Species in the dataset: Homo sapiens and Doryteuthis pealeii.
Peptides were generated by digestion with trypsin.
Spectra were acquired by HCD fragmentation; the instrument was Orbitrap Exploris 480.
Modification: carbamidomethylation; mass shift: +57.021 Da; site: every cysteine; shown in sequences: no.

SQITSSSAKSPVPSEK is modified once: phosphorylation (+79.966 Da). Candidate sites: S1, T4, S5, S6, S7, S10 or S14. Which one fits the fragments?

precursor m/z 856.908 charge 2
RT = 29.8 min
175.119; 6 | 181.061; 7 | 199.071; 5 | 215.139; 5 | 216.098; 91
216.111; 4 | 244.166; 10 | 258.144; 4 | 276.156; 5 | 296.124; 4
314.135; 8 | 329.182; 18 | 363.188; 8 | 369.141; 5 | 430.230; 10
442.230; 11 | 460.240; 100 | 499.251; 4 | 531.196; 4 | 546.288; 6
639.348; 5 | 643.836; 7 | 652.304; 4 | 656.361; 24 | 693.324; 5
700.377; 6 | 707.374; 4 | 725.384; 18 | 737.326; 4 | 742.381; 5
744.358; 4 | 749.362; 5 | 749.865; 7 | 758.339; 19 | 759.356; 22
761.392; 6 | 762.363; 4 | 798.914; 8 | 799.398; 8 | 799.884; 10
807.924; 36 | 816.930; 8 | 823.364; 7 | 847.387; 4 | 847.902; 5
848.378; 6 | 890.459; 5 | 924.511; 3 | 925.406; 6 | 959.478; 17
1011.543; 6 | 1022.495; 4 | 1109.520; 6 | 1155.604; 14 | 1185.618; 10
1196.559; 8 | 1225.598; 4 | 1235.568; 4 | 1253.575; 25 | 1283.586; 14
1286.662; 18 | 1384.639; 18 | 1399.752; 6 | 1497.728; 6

Site assignment: S10 (SQITSSSAKS(ph)PVPSEK). Putting the modification on S10 matches b8 at 762.363, y7 at 823.364 and b9 at 890.459; putting it on S7 does not. Evidence: y7 at 823.364, b9 at 890.459 and y10 at 1109.520. Fits S10. Does not fit S6. The evidence from y4 at 460.240, y6 at 656.361 and b12 at 1253.575 fits S10 and not S14.

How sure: confident
Peak labels:
y2: 276.156
y3: 363.188
y4: 460.240
y6: 656.361
y7: 823.364
y9: 1022.495
y10: 1109.520
y11: 1196.559
y12: 1283.586
y13: 1384.639
y14: 1497.728
y14^2+: 749.362
b2: 216.098
b3: 329.182
b4: 430.230
b8: 762.363
b9: 890.459
b12: 1253.575
y2-H2O: 258.144
y4-H2O: 442.230
y7-H3PO4: 725.384
y9-H3PO4: 924.511
y10-H3PO4: 1011.543
y12-H3PO4: 1185.618
y13-H3PO4: 1286.662
y13-H3PO4^2+: 643.836
y14-H3PO4: 1399.752
y14-H3PO4^2+: 700.377
b2-NH3: 199.071
b5-H2O: 499.251
b8-H2O: 744.358
b10-H3PO4: 959.478
b12-H3PO4: 1155.604
b12-H2O: 1235.568
p-H3PO4^2+: 807.924
p-H2O^2+: 847.902
int(IT): 215.139
int(PSE-H2O): 296.124
int(PSE): 314.135
y14^2+ 13C: 749.865